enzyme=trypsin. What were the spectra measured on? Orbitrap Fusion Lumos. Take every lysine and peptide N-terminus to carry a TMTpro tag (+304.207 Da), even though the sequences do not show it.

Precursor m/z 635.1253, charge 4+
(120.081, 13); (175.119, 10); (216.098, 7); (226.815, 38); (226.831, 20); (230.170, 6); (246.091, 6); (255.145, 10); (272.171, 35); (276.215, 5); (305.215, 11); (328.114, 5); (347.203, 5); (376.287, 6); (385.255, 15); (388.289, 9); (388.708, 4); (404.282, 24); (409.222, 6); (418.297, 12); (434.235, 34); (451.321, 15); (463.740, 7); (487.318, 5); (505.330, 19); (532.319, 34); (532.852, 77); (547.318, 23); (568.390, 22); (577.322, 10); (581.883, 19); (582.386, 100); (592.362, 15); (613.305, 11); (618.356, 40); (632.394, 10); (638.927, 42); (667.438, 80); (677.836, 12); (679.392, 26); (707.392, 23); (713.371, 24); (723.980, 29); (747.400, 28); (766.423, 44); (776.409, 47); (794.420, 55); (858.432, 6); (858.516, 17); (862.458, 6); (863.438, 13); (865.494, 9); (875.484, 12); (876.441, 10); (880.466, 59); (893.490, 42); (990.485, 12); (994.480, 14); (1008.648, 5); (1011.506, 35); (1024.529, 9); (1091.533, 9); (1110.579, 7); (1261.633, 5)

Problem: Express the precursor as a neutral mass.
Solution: It is 2536.472 Da, since (m/z − 1.00728) × 4 gives that value.

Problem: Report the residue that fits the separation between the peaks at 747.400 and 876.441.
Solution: Here the gap is 129.041, a match for glutamate (E) with its residue mass of 129.043.

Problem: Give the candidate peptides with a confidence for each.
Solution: LVDKVIGITNEEAISTAR - confident

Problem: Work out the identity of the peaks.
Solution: 175.119 is y1, 347.203 is y3, 434.235 is y4, 547.318 is y5, 618.356 is y6, 747.400 is y7, 876.441 is y8, 990.485 is y9, 1091.533 is y10, 1261.633 is y12, 418.297 is b1, 632.394 is b3, 532.852 is b4^2+, 582.386 is b5^2+, 638.927 is b6^2+, 667.438 is b7^2+, 723.980 is b8^2+, 858.432 is y8-18, 216.098 is int. TN, 305.215 is whole tag

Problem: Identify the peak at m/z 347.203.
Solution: At m/z 347.203: y3, corresponding to the last 3 residues (TAR), charge 1+.

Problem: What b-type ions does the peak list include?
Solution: b1, b3, b4, b5, b6, b7 and b8.